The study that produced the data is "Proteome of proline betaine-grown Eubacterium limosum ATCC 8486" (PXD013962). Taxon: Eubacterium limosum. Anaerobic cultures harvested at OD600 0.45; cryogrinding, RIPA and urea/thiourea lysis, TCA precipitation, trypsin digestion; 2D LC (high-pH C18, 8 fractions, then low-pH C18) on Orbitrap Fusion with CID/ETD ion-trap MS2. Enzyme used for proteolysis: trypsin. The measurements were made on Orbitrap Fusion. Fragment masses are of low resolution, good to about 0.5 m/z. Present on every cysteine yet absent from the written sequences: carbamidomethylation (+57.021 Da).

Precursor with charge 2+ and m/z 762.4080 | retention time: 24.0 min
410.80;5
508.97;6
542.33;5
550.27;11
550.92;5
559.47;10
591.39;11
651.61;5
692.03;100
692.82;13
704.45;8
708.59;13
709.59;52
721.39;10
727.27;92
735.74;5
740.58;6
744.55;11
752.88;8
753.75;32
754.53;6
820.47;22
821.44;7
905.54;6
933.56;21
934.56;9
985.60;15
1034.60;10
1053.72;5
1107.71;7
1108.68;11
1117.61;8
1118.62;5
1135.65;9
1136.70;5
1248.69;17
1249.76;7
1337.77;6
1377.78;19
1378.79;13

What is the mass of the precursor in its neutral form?
By the relation M = (m/z − 1.00728) × 2, M is 1522.801 Da.

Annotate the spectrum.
{"prec-H2O++": 753.75, "b7": 820.47, "b8": 933.56, "b12": 1377.78, "b11": 1248.69, "b12 13C": 1378.79, "y5": 591.39, "b9": 1034.60, "b10-H2O++": 559.47, "b6": 721.39, "b8 13C": 934.56, "b10": 1135.65, "b10-H2O": 1117.61, "a10": 1107.71, "b11 13C": 1249.76, "b7 13C": 821.44, "a8": 905.54, "y9": 1053.72, "b10 13C": 1136.70, "b7++": 410.80}

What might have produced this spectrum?
* RANESYVITTLEK	0.99

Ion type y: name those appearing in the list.
y5 and y9.